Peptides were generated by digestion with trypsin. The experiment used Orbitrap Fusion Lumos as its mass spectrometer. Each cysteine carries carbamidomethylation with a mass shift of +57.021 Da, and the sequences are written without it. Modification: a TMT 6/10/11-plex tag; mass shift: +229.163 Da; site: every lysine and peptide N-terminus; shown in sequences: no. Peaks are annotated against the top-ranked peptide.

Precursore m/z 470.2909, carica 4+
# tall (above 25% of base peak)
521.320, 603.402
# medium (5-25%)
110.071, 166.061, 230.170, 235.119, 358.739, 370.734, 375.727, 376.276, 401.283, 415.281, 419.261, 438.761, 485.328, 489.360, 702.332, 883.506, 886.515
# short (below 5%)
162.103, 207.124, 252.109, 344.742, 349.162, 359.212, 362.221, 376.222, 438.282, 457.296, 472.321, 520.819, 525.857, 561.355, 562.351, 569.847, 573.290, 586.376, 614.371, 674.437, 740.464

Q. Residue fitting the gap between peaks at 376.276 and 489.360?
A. Delta = 113.084; match: leucine or isoleucine (L/I) (residue mass 113.084).

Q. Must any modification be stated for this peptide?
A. Negative.

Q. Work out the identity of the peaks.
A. 376.276 [y1], 489.360 [y2], 603.402 [y3], 740.464 [y4], 370.734 [y4^2+], 419.261 [y5^2+], 359.212 [b1], 358.739 [b2^2+], 415.281 [b3^2+], 521.320 [b5^2+], 569.847 [b6^2+], 586.376 [y3-NH3], 362.221 [y4-NH3^2+], 207.124 [internal-PH-CO], 235.119 [internal-PH], 252.109 [internal-HN], 349.162 [internal-PHN], 110.071 [H immonium], 230.170 [tag ion]

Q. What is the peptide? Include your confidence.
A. EKIPDPHNLK (0.99)

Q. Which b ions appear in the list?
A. b1, b2, b3, b5 and b6.

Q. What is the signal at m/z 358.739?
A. The peak at m/z 358.739 is assigned to b2^2+, which represents the first 2 residues (EK), charge 2+.

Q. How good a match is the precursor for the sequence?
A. With a calculated m/z of 470.2909, the error comes to +0.1 ppm.